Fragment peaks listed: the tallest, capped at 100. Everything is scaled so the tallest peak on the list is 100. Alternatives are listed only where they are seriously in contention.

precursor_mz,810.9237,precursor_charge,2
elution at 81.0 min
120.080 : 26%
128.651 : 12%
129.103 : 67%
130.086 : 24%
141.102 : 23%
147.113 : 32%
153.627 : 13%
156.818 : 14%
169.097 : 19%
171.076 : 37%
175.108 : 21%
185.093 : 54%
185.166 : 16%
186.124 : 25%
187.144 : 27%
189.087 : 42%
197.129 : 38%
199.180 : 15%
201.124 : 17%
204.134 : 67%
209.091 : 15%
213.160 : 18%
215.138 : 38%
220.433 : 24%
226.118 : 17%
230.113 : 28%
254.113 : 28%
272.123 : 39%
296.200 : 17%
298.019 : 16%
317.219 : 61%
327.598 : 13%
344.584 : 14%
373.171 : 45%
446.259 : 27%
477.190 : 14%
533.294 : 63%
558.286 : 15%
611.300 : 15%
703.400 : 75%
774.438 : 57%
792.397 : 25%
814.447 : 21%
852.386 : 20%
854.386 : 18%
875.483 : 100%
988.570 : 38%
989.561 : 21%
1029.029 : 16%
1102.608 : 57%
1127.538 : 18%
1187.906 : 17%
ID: STTTQNLTAGLSELGK
ID confidence: confident, 99%
Mods: none | Molecular formula: C67H117N19O27 | Calculated mass: 1619.8366 Da | Bond coverage: 11 of 15 | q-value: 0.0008 | Neutral mass: 1619.833 Da
Peak labels:
- 147.113: y1
- 204.134: y2
- 317.219: y3
- 446.259: y4
- 533.294: y5
- 703.400: y7
- 774.438: y8
- 875.483: y9
- 988.570: y10
- 1102.608: y11
- 189.087: b2
- 129.103: y1-18
- 130.086: y1-17
- 186.124: y2-18
- 171.076: b2-18
- 272.123: b3-18
- 373.171: b4-18
- 187.144: int. LT-28
- 197.129: int. LT-18
- 201.124: int. LS
- 215.138: int. LT
- 230.113: int. TQ

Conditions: Recorded for this sample: organism: Clostridium kluyveri-dominated enrichment culture; material: cell pellet; medium: mineral medium. The protease here was trypsin. Acquisition details: instrument Q Exactive, fragmentation HCD.